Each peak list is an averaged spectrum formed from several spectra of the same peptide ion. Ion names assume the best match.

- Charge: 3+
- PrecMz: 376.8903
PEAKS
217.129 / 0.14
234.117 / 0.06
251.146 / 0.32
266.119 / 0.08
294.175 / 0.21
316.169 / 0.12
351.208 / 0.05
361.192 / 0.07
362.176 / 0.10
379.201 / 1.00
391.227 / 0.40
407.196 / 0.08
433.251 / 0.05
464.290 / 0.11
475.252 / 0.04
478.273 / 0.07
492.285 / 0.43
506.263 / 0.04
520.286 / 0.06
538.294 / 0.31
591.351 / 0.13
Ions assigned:
  379.20 b3
  492.29 b4
  391.23 y3
  251.15 b2
  538.29 y4
  294.18 y2
  591.35 b5
  464.29 a4
  362.18 b3-NH3
  266.12 int. HQ
  361.19 b3-H2O
  478.27 int. HQIV
  520.29 y4-H2O
  351.21 a3
  475.25 b4-NH3
Rank 1: LHQIVFPFK, 99%
Mods: none
Formula: C57H85N13O11
Monoisotopic mass: 1127.6492 Da

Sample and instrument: Sample origin: Zea mays. Note that fragmentation was by CID.